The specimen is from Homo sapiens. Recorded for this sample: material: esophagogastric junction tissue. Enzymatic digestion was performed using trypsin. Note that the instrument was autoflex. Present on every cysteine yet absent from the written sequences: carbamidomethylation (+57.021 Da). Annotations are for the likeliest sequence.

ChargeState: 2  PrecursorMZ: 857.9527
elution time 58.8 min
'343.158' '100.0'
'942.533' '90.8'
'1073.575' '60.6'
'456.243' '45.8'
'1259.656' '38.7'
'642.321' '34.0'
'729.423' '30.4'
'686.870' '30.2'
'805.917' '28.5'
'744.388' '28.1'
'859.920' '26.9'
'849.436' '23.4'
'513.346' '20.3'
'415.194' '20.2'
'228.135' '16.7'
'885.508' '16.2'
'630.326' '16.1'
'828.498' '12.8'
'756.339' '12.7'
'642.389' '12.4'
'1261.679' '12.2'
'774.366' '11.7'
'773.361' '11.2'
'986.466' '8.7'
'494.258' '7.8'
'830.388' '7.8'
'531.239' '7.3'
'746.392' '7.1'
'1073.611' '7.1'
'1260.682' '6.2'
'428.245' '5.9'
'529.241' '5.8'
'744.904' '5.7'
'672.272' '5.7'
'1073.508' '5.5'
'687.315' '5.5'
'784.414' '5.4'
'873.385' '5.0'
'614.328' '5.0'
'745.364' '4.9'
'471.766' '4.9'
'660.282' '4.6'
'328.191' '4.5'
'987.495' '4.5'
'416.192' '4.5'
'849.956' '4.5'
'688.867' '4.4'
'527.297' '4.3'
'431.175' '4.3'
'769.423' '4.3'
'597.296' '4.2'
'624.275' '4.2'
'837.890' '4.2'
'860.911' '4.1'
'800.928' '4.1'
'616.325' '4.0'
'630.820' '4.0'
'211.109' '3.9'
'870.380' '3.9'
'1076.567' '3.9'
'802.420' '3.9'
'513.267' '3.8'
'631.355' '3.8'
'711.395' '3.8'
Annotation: 513.35: y(4) | 642.39: y(5) +E | 729.42: y(6) +S | 828.50: y(7) +V | 885.51: y(8) +G | 942.53: y(9) +G | 471.77: y(9)++ | 1073.58: y(10) +M | 1259.66: y(11) +W | 630.33: y(11)++ | 686.87: y(12)++ +I | 744.39: y(13)++ +D | 800.93: y(14)++ +I | 228.14: b(2) +NI | 343.16: b(3) +D | 456.24: b(4) +I | 642.32: b(5) +W | 773.36: b(6) +M | 830.39: b(7) +G | 986.47: b(9) +GV | 1073.51: b(10) +S | 211.11: b(2)-NH3 | 756.34: b(6)-NH3 | 870.38: b(8)-NH3 | 428.25: a(4) | 614.33: a(5) | 745.36: a(6) | 849.44: prec-NH3++ | 415.19: int. DIW
Plausible peptides:
* NIDIWMGGVSEPLKR (0.99)
Molecular formula: C76H123N21O22S
Monoisotopic mass: 1713.8872 Da
Explained intensity: 74%
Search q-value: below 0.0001
Protein: Myeloperoxidase (MPO, P05164)
Position in protein: 639-653
Species: Homo sapiens
Termini: one end was not made by the enzyme